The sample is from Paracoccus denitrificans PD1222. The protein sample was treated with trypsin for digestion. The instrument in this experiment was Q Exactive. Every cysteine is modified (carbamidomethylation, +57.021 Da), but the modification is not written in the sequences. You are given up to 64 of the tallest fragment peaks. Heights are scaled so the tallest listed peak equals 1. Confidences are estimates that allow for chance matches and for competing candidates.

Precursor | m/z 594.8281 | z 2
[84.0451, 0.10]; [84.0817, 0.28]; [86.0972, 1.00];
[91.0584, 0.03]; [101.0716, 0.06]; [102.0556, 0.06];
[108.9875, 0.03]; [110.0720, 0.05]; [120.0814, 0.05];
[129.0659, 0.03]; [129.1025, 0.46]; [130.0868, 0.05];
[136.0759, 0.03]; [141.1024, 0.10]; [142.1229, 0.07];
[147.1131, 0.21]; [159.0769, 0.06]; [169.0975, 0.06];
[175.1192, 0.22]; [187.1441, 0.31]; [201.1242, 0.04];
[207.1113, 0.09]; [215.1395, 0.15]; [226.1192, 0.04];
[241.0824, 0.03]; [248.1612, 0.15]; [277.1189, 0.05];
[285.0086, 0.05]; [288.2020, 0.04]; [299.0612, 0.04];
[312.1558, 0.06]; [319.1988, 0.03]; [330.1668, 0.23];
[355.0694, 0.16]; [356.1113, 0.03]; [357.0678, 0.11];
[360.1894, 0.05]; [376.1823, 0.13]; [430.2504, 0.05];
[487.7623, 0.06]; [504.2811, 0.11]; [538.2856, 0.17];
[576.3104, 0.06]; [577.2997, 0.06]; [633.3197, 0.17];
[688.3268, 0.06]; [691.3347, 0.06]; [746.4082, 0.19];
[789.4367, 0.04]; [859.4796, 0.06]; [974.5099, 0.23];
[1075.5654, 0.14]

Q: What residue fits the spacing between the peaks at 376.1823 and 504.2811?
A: Gap 128.0988: lysine (K), residue mass 128.0950.

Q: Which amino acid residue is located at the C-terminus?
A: Lysine (K)

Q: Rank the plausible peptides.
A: ITDLLEKGGDK [99%]

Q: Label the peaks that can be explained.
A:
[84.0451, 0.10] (imm E-H2O); [84.0817, 0.28] (imm K-NH3); [86.0972, 1.00] (imm L/I);
[91.0584, 0.03] (?); [101.0716, 0.06] (?); [102.0556, 0.06] (imm E);
[108.9875, 0.03] (?); [110.0720, 0.05] (?); [120.0814, 0.05] (?);
[129.0659, 0.03] (?); [129.1025, 0.46] (y1-H2O); [130.0868, 0.05] (y1-NH3);
[136.0759, 0.03] (?); [141.1024, 0.10] (?); [142.1229, 0.07] (?);
[147.1131, 0.21] (y1); [159.0769, 0.06] (?); [169.0975, 0.06] (?);
[175.1192, 0.22] (?); [187.1441, 0.31] (a2); [201.1242, 0.04] (?);
[207.1113, 0.09] (?); [215.1395, 0.15] (b2); [226.1192, 0.04] (?);
[241.0824, 0.03] (?); [248.1612, 0.15] (?); [277.1189, 0.05] (?);
[285.0086, 0.05] (?); [288.2020, 0.04] (?); [299.0612, 0.04] (?);
[312.1558, 0.06] (b3-H2O); [319.1988, 0.03] (?); [330.1668, 0.23] (b3);
[355.0694, 0.16] (?); [356.1113, 0.03] (?); [357.0678, 0.11] (?);
[360.1894, 0.05] (?); [376.1823, 0.13] (y4); [430.2504, 0.05] (y8++);
[487.7623, 0.06] (y9++); [504.2811, 0.11] (y5); [538.2856, 0.17] (y10++);
[576.3104, 0.06] (?); [577.2997, 0.06] (?); [633.3197, 0.17] (y6);
[688.3268, 0.06] (?); [691.3347, 0.06] (?); [746.4082, 0.19] (y7);
[789.4367, 0.04] (?); [859.4796, 0.06] (y8); [974.5099, 0.23] (y9);
[1075.5654, 0.14] (y10)

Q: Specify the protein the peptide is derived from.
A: Large ribosomal subunit protein bL21 (rplU, A1B9H5), residues 95 to 105.

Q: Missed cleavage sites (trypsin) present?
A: 1, C-terminal to K7.

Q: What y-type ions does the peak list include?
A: y1, y4, y5, y6, y7, y8, y9 and y10.

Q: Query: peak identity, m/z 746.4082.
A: The peak at m/z 746.4082 is assigned to y7, which represents the last 7 residues (LEKGGDK), charge 1+.